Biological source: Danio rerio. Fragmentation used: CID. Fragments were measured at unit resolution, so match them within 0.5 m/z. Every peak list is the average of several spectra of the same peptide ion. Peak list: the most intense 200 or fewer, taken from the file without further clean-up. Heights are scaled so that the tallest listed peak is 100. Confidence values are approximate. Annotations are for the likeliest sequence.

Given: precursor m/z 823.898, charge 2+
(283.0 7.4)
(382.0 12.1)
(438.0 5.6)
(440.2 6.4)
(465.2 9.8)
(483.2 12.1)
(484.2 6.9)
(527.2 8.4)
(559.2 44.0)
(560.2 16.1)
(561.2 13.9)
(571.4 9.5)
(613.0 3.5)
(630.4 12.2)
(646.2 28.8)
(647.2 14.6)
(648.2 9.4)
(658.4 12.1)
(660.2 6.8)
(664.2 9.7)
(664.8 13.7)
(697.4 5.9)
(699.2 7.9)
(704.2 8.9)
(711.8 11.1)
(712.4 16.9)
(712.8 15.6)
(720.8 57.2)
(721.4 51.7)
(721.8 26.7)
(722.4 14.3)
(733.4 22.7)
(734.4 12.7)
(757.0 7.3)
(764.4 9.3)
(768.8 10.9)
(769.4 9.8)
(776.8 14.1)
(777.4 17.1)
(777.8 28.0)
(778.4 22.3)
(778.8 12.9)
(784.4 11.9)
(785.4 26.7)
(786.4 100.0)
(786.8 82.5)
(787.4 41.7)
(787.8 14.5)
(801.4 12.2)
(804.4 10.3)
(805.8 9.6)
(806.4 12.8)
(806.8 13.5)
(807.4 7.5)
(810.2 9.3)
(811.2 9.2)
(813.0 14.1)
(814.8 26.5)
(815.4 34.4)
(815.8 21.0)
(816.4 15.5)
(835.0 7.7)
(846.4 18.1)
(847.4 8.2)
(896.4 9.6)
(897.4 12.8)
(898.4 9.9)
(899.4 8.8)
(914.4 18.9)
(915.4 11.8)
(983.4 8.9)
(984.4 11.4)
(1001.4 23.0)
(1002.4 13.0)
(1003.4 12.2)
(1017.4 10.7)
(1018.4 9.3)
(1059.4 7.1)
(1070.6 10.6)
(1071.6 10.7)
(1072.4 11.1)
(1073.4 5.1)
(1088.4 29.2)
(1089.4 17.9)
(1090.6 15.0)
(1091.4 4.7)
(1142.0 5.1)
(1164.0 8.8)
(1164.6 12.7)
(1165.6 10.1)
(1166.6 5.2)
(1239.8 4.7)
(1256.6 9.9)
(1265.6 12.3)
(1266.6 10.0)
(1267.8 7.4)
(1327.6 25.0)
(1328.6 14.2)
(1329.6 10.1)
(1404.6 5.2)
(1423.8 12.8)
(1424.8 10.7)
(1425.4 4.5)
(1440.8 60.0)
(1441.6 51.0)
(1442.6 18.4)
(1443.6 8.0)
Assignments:
559.2  y6
646.2  y7 +S
733.4  y8 +S
846.4  y9 +L
1017.4  y11 +GN
1164.6  y12 +F
1265.6  y13 +T
382.0  b3 +YFA
483.2  b4 +T
630.4  b5 +F
801.4  b7 +GN
914.4  b8 +L
1001.4  b9 +S
1088.4  b10 +S
1256.6  b12 +PA
1327.6  b13 +A
1440.8  b14 +I
465.2  b4-H2O
784.4  b7-NH3
896.4  b8-H2O
897.4  b8-NH3
983.4  b9-H2O
984.4  b9-NH3
283.0  a2
814.8  parent-H2O++
560.2  y6 isotope
647.2  y7 isotope
734.4  y8 isotope
847.4  y9 isotope
915.4  b8 isotope
1002.4  b9 isotope
1089.4  b10 isotope
1165.6  y12 isotope
1266.6  y13 isotope
1328.6  b13 isotope
Interpretation: YFATFGNLSSPAAIMG
Posterior probability: 99%
Calculated mass: 1645.7810 Da
Share of listed intensity explained: 34%
Order not fixed by the main ion series: Y1-A3, G6-N7, P11-A12, M15-G16